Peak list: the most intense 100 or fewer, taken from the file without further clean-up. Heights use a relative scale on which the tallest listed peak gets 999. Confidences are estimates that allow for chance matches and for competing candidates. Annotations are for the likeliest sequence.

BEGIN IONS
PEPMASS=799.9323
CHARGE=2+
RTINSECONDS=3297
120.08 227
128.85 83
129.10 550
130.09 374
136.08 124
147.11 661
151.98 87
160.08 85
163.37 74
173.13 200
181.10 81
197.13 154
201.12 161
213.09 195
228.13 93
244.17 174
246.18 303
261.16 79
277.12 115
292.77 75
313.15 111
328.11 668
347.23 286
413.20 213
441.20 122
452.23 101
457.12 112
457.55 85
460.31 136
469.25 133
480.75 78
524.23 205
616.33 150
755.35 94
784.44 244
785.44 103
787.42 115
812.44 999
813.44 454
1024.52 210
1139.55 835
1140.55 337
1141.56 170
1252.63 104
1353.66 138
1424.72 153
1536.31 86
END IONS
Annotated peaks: 120.08 Imm-F, 129.10 y1-H2O, 130.09 y1-NH3, 147.11 y1, 173.13 internal-TV-CO, 197.13 internal-PV, 201.12 internal-TV, 213.09 internal-PD, 246.18 y2, 313.15 b3, 328.11 internal-PDD, 347.23 y3, 441.20 internal-PDDI, 452.23 b4-NH3, 460.31 y4, 469.25 b4, 524.23 internal-PVPDD, 616.33 b5, 784.44 a7, 787.42 y7, 812.44 b7, 813.44 b7 13C, 1024.52 b9, 1139.55 b10, 1140.55 b10 13C, 1141.56 b10 13C2, 1252.63 b11, 1353.66 b12
Suggested sequence: [+27.9949]-ANVRFPVPDDITVK
Estimated confidence: very likely, 85%
PTMs: formylation on the N-terminus
Monoisotopic mass: 1597.8464 Da
Neutral mass: 1597.850 Da
Stretches of unproven order: A1-V3, P6-V7, P8-D9

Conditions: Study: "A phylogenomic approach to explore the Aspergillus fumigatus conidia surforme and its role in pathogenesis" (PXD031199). The sample: material: conidial surface peptides (trypsin shaving); medium: potato dextrose agar. The digestion used trypsin. Run on Q Exactive HF.